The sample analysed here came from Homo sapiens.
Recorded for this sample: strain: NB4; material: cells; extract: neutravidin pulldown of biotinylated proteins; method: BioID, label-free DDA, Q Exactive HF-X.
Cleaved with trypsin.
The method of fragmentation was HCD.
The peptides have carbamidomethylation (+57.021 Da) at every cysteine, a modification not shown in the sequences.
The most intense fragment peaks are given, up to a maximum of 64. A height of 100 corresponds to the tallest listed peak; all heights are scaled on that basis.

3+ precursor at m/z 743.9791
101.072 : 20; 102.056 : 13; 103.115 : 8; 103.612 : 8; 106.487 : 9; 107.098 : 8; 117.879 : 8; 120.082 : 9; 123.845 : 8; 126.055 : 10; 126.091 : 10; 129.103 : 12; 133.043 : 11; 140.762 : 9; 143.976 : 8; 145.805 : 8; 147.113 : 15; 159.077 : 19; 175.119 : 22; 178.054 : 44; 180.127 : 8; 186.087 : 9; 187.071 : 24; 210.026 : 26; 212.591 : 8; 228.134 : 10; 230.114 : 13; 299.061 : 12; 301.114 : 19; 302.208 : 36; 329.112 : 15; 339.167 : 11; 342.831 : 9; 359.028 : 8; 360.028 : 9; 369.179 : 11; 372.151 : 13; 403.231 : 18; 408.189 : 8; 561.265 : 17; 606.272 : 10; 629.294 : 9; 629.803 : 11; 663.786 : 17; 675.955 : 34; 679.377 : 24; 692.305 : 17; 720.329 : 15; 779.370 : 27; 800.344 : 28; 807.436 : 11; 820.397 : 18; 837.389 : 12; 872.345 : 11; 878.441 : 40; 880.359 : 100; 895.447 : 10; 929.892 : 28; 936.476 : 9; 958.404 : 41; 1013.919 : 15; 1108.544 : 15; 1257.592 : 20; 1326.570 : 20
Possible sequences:
  ADQGVCCIDEFDKMAEADR [99%]
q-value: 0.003
Protein match: DNA replication licensing factor MCM7 (MCM7, P33993)
Taxon: Homo sapiens
Measured neutral mass: 2228.915 Da
Peptide ends: one end was not made by the enzyme
Order not shown by the fragments: A1-D2, E10-D12, A15-D18
Annotation:
101.072: Imm-Q
102.056: Imm-E
120.082: Imm-F
133.043: Imm-C(cam)
159.077: a2
175.119: y1
187.071: b2
301.114: DQG internal
372.151: b4
561.265: y5
606.272: y10^2
663.786: y11^2
692.305: y6
720.329: y12^2
800.344: y13^2
820.397: y7
880.359: y14^2
929.892: y15^2
958.404: y16^2
1013.919: y17-NH3^2
1326.570: y11